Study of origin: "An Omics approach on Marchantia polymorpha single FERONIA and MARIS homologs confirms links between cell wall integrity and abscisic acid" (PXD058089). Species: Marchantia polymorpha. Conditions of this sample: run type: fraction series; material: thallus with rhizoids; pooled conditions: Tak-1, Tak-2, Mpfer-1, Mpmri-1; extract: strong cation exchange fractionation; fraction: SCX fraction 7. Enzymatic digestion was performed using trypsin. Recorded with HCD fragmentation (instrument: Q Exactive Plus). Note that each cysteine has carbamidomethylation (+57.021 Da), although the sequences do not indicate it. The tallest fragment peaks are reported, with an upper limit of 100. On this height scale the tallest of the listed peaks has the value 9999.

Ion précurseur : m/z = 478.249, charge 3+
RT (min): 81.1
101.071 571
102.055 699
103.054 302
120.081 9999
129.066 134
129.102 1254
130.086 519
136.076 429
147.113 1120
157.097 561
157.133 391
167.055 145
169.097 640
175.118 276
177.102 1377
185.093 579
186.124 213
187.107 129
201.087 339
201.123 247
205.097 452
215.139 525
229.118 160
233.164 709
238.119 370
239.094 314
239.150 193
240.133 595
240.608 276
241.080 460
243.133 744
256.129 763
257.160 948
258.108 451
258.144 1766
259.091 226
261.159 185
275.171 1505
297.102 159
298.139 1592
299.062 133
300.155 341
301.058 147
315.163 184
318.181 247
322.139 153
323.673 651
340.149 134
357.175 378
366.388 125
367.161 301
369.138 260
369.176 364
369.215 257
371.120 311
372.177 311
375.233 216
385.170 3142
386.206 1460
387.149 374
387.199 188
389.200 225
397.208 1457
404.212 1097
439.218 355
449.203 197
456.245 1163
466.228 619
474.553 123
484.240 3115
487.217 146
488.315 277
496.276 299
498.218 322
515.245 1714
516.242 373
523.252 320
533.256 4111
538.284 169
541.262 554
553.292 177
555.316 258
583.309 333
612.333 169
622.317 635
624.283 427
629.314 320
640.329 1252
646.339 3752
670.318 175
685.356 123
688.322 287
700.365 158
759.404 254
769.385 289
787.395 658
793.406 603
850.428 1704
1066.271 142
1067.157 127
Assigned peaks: y1 +K = 147.113; y2 +Q = 275.171; y3 +E = 404.212; y4 +E = 533.256; y5 +L = 646.339; y5++ = 323.673; y6 +F = 793.406; y6++ = 397.208; y7 +G = 850.428; b2 +SP = 185.093; b3 +A = 256.129; b4 +E = 385.170; b5 +V = 484.240; b6 +V = 583.309; b7 +G = 640.329; b8 +F = 787.395; y1-H2O = 129.102; y1-NH3 = 130.086; y2-H2O = 257.160; y2-NH3 = 258.144; y3-H2O = 386.206; y4-H2O = 515.245; y5-NH3 = 629.314; y5-NH3++ = 315.163; b3-H2O = 238.119; b4-H2O = 367.161; b5-H2O = 466.228; b7-H2O = 622.317; b8-H2O = 769.385; a2 = 157.097; a4 = 357.175; a5 = 456.245; a6 = 555.316; a7 = 612.333; a8 = 759.404; int PA = 169.097; int GF-CO = 177.102; int AE = 201.087; int EV-CO = 201.123; int GF = 205.097; int LE-CO = 215.139; int EV = 229.118; int FL-CO = 233.164; int EE-H2O = 241.080; int LE = 243.133; int EQ = 258.108; int EE = 259.091; int FL = 261.159; int PAE = 298.139; int AEV = 300.155; int GFL = 318.181; int EEQ-H2O = 369.138; int LEE = 372.177; int EEQ = 387.149; int PAEVV = 496.276; Q immonium = 101.071; E immonium = 102.055; F immonium = 120.081
Top hit: SPAEVVGFLEEQK, almost certain, 99%
Modifications: none
Molecular formula: C64H101N15O22
Calculated monoisotopic mass: 1431.7246 Da
Backbone bonds with an ion: 11 of 12
Protein: Glucan endo-1,3-beta-D-glucosidase (AXG93_1772s1050, A0A176WIF0)
Position in protein: 58-70
Organism: Marchantia polymorpha